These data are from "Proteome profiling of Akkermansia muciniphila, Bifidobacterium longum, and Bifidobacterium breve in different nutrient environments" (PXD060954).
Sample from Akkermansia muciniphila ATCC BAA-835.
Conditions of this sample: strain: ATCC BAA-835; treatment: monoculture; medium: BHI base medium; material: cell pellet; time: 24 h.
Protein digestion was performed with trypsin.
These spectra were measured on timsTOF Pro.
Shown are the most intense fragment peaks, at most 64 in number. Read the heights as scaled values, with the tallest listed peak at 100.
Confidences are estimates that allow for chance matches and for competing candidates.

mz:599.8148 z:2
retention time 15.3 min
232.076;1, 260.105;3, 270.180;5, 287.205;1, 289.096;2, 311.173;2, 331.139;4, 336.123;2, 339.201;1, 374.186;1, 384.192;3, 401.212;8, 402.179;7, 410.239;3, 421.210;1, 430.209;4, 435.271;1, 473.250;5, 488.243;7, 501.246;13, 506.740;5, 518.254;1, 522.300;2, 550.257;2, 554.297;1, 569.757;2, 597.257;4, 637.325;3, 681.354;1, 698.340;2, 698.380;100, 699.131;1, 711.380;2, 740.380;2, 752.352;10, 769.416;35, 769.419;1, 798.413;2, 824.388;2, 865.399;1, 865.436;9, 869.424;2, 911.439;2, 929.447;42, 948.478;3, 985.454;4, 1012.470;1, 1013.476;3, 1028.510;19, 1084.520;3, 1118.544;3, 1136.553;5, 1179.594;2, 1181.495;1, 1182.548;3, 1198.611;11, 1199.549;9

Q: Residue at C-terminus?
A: R, arginine.

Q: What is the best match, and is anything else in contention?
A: GLVC(+57.02)APLSPER
Reliability: confident, 99%

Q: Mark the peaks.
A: internal-VC(+57.02) 260.11 | b_3 270.18 | internal-VC(+57.02)A 331.14 | y_3 401.21 | b_4 430.21 | a_5 473.25 | y_4 488.24 | b_5 501.25 | y_6-NH3 681.35 | y_6 698.38 | b_7 711.38 | y_7 769.42 | b_8 798.41 | y_8-H2O 911.44 | y_8 929.45 | y_9 1028.51 | precursor 1198.61
Probably co-isolated: TSM(+15.99)IDDSFIR (2+), giving b_3 336.12 | y_3 435.27 | y_4 522.30 | y_5 637.33 | y_6 752.35 | y_7 865.44 | y_8 1012.47